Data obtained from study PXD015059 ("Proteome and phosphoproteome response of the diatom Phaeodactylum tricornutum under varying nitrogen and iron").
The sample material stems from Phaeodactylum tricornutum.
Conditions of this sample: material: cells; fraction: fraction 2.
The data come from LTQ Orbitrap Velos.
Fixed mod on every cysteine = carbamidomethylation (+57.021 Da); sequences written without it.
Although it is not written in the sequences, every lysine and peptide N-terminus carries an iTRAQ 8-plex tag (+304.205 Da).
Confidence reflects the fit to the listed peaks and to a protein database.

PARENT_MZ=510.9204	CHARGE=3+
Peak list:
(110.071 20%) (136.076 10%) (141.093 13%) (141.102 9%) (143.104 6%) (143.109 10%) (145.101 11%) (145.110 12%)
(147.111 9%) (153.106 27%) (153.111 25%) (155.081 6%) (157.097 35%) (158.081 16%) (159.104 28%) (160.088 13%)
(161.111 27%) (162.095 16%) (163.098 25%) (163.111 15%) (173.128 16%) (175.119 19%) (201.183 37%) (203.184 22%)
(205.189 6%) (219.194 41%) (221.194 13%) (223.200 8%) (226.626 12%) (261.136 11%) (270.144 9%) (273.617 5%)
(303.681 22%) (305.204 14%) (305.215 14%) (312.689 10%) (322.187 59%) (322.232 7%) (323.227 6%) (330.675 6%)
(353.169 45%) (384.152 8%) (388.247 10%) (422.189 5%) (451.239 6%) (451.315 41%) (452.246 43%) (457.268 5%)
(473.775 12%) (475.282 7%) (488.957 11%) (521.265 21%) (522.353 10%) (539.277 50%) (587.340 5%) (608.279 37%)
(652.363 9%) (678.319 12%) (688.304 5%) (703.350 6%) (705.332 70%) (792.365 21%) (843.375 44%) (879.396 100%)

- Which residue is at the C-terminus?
  That is arginine (R).

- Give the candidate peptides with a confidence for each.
  M(ox)SISSPGNDFR (99%)

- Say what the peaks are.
  175.119  y1
322.187  y2
608.279  y5
705.332  y6
353.169  y6++
792.365  y7
879.396  y8
452.246  b1
539.277  b2
652.363  b3
688.304  y6-NH3
475.282  b2-CH4SO
521.265  b2-H2O
384.152  internal-PGND
305.215  cleaved tag

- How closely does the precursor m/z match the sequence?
  Against the calculated m/z of 510.9223, the error is -3.7 ppm.

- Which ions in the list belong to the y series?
  y1, y2, y5, y6, y7 and y8.

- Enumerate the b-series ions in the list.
  b1, b2 and b3.